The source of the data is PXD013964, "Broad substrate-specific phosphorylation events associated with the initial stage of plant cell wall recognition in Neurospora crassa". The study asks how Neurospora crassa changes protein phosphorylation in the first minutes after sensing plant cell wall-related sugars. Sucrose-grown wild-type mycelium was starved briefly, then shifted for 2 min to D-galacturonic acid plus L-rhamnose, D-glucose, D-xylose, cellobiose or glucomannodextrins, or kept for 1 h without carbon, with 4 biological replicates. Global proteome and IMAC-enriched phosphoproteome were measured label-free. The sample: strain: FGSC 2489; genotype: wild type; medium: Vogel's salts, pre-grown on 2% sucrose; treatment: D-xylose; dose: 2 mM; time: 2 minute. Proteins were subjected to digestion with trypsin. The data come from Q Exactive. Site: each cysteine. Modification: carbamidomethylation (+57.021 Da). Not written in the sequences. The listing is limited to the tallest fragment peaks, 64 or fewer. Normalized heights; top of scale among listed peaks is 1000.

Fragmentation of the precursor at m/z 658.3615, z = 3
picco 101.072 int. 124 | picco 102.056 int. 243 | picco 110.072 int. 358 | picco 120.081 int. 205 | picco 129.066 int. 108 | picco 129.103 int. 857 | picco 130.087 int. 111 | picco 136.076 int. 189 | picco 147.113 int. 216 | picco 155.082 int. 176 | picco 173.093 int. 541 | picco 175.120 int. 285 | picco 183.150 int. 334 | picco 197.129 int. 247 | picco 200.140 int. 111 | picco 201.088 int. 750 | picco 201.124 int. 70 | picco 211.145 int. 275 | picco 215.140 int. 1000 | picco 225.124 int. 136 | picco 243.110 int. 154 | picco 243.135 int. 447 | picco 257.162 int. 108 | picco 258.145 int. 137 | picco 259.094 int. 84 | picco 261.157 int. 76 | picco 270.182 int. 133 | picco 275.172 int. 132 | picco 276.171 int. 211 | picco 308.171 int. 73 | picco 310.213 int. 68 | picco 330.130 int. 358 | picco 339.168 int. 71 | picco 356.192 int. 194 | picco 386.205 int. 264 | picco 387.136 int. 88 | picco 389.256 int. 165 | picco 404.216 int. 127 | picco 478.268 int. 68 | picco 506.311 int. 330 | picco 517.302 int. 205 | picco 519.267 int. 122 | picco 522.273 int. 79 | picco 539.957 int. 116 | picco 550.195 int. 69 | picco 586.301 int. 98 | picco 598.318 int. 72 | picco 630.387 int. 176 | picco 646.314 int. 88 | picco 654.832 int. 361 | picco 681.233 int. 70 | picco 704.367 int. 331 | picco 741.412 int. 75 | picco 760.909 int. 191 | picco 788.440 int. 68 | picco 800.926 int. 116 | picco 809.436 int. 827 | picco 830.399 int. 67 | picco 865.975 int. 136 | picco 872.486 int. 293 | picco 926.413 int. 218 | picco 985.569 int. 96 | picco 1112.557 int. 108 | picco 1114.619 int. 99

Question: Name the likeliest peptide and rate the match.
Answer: EILPLVHQHREDLFAR (99%)

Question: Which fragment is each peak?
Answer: y1 (175.120) | y4 (506.311) | y8++ (522.273) | y9++ (586.301) | y10++ (654.832) | y11++ (704.367) | y12++ (760.909) | y13++ (809.436) | y13+++ (539.957) | y14++ (865.975) | b2 (243.135) | y10-NH3++ (646.314) | y13-NH3++ (800.926) | b2-H2O (225.124) | a1 (102.056) | a2 (215.140) | internal PLV (310.213) | imm. Q (101.072) | imm. H (110.072) | imm. F (120.081)